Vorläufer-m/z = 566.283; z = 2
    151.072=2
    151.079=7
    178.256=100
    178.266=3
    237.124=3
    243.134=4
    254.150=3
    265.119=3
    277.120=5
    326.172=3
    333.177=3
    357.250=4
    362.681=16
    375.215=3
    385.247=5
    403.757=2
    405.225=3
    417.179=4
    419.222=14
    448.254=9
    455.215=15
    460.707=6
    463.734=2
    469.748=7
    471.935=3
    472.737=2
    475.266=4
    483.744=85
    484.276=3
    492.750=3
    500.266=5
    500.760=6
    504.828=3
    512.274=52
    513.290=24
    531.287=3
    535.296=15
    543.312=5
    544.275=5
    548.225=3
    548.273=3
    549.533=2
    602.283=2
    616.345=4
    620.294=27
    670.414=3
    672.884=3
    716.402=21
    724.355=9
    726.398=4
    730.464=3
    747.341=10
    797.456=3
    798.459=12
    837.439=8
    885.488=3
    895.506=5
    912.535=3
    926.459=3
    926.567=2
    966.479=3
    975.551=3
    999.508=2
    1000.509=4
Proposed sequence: RAFHPDLEF, confident
PTMs: none; Elemental formula: C53H74N14O14; Share of listed intensity explained: 42%; Backbone bonds with an ion: 5 of 8; Protein: Acyl-CoA 6-desaturase (FADS2, O95864); Neutral mass: 1130.551 Da; Order not fixed by the main ion series: R1-F3, P5-D6
Fragment annotation:
    151.072=2 = unassigned
    151.079=7 = unassigned
    178.256=100 = unassigned
    178.266=3 = unassigned
    237.124=3 = unassigned
    243.134=4 = unassigned
    254.150=3 = unassigned
    265.119=3 = unassigned
    277.120=5 = y2-H2O
    326.172=3 = PDL internal
    333.177=3 = unassigned
    357.250=4 = unassigned
    362.681=16 = b6++
    375.215=3 = b3
    385.247=5 = unassigned
    403.757=2 = unassigned
    405.225=3 = unassigned
    417.179=4 = unassigned
    419.222=14 = b7++
    448.254=9 = unassigned
    455.215=15 = PDLE internal
    460.707=6 = unassigned
    463.734=2 = unassigned
    469.748=7 = unassigned
    471.935=3 = unassigned
    472.737=2 = unassigned
    475.266=4 = unassigned
    483.744=85 = b8++
    484.276=3 = a4
    492.750=3 = unassigned
    500.266=5 = unassigned
    500.760=6 = unassigned
    504.828=3 = unassigned
    512.274=52 = b4
    513.290=24 = unassigned
    531.287=3 = unassigned
    535.296=15 = unassigned
    543.312=5 = unassigned
    544.275=5 = unassigned
    548.225=3 = unassigned
    548.273=3 = unassigned
    549.533=2 = unassigned
    602.283=2 = y5-H2O
    616.345=4 = unassigned
    620.294=27 = y5
    670.414=3 = unassigned
    672.884=3 = unassigned
    716.402=21 = unassigned
    724.355=9 = b6
    726.398=4 = unassigned
    730.464=3 = unassigned
    747.341=10 = unassigned
    797.456=3 = unassigned
    798.459=12 = unassigned
    837.439=8 = b7
    885.488=3 = unassigned
    895.506=5 = unassigned
    912.535=3 = unassigned
    926.459=3 = unassigned
    926.567=2 = unassigned
    966.479=3 = b8
    975.551=3 = unassigned
    999.508=2 = unassigned
    1000.509=4 = unassigned

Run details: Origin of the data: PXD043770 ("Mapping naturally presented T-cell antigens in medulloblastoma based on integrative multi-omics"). The sample derives from Homo sapiens. Sample details: material: brain tumor tissue; clinical group: medulloblastoma; extract: HLA class I immunoprecipitation (W6/32). The experiment did not involve protease digestion of the sample. Mass spectrometer: Orbitrap Fusion Lumos. Fragmentation method: CID.